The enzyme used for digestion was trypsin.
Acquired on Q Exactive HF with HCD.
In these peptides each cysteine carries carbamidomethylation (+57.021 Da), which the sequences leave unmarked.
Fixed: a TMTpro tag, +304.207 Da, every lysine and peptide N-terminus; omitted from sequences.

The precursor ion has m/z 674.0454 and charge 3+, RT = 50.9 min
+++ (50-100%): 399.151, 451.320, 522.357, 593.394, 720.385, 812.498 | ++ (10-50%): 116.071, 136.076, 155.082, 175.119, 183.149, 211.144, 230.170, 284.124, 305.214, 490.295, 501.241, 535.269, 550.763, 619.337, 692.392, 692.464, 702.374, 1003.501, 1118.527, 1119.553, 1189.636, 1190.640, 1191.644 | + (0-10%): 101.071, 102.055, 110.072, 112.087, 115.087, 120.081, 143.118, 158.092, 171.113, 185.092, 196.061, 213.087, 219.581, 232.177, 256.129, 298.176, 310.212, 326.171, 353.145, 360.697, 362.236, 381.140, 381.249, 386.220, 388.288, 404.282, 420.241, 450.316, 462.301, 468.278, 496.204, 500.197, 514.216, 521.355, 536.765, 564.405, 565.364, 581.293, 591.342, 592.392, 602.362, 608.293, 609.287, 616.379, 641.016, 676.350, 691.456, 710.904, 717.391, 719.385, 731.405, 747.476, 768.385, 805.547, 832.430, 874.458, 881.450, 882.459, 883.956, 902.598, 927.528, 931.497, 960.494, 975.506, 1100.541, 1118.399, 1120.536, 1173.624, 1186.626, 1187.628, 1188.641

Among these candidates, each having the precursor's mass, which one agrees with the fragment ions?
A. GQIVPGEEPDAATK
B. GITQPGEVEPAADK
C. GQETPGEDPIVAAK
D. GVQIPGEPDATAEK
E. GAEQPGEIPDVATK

Result: C, GQETPGEDPIVAAK. b and y ions with a match: 3 for A, 2 for B, 13 for C, 2 for D and 2 for E.

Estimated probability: 99%
Fragment matches: Q immonium 101.07 | E immonium 102.06 | int(VA-CO) 143.12 | int(PG) 155.08 | int(VA) 171.11 | int(PI-CO) 183.15 | int(DP-CO) 185.09 | int(PI) 211.14 | int(DP) 213.09 | int(TPG) 256.13 | int(PGE) 284.12 | whole tag 305.21 | int(PIV) 310.21 | int(DPI) 326.17 | b1 362.24 | int(PIVA) 381.25 | int(PGED) 399.15 | y1 451.32 | a2 462.30 | b2 490.30 | int(PGEDP) 496.20 | y2 522.36 | a3 591.34 | y3 593.39 | int(PGEDPI) 609.29 | b3 619.34 | y11-H2O++ 692.39 | y4 692.46 | b4-H2O 702.37 | b4 720.39 | y5 805.55 | b6 874.46 | y6 902.60 | a7 975.51 | b7 1003.50 | b8 1118.53